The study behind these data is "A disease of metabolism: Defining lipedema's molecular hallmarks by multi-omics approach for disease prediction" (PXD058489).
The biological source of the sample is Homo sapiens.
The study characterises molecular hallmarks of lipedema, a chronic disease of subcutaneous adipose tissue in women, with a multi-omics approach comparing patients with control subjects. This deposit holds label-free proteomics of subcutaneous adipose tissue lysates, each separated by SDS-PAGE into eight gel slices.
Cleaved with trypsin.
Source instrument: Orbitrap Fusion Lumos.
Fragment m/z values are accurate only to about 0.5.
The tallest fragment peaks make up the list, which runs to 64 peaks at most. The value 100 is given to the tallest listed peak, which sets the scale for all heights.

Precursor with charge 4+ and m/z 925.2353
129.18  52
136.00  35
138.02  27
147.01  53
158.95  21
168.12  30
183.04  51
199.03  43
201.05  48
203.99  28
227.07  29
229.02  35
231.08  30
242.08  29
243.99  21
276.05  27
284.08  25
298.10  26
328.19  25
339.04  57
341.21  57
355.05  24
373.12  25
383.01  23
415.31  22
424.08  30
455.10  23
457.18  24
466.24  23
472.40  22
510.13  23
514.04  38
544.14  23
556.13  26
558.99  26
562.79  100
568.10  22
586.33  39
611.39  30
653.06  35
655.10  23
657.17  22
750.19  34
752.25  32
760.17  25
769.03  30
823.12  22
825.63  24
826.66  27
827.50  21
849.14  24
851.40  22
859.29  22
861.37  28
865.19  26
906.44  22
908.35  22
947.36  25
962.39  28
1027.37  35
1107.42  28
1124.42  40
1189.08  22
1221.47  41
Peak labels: {"y10++": 562.79, "y1+": 147.01, "a2+": 201.05, "y11+": 1221.47, "y10+": 1124.42, "y9++": 514.04, "y9+": 1027.37, "b2+": 229.02, "y14++": 769.03, "y11++": 611.39, "y2-H2O+": 242.08, "y10-NH3+": 1107.42, "y16++": 861.37, "y3+": 373.12, "y3-H2O+": 355.05, "y4-NH3+": 455.10, "b15++": 823.12}
Top candidate: EVGLLKDM[+15.9949]SPLSETEM[+15.9949]ALGKDVTPPPETEVVLIK - 90%
Modifications: oxidation on M8 and oxidation on M16; Molecular formula: C162H273N37O56S2; Calculated monoisotopic mass: 3696.9093 Da; Error: +0.7 ppm; Matched intensity: 32%